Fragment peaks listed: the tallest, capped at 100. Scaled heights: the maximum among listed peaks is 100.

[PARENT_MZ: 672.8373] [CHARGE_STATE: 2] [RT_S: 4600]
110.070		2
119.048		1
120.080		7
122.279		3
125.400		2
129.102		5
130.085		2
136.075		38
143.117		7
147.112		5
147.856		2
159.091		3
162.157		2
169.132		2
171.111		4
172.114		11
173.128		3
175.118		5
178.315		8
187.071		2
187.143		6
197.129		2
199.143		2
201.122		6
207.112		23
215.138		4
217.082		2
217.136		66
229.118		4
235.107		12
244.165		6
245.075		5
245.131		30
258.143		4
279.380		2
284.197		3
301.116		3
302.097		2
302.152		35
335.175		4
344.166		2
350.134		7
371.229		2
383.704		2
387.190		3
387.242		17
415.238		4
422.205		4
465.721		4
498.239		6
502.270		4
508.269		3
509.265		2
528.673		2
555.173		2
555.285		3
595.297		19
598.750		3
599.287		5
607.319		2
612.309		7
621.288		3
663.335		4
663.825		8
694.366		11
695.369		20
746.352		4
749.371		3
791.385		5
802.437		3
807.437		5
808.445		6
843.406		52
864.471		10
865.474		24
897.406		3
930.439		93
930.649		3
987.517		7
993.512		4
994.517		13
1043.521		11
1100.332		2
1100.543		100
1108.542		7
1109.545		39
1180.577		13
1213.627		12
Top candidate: MLGISPFTYGMK
Probability correct: 0.99
Mods: none; Chemical formula: C62H97N13O16S2; Calculated monoisotopic mass: 1343.6618 Da; Share of listed intensity explained: 60%; Bond coverage: 10 of 11; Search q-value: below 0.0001; Neutral mass: 1343.660 Da; Order not fixed by the main ion series: G10-M11
Peak labels: Imm-F at 120.08; y1-H2O at 129.10; y1-NH3 at 130.09; Imm-Y at 136.08; int(LG-CO) at 143.12; y1 at 147.11; int(LG) at 171.11; int(IS-CO) at 173.13; int(IS) at 201.12; a2 at 217.14; b2 at 245.13; int(GIS) at 258.14; int(LGI) at 284.20; b3 at 302.15; y3 at 335.18; int(LGIS) at 371.23; a4 at 387.24; b4 at 415.24; y7(2+) at 422.21; y8(2+) at 465.72; y4 at 498.24; b5 at 502.27; y5 at 599.29; y11(2+) at 607.32; parent-H2O(2+) at 663.83; y6 at 746.35; y7 at 843.41; y8 at 930.44; y9 at 1043.52; y10 at 1100.54; y11 at 1213.63

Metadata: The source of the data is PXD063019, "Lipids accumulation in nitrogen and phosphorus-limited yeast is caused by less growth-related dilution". Species in the dataset: Yarrowia lipolytica and Rhodotorula toruloides. Peptides were produced with trypsin as the protease. Fragmentation = HCD.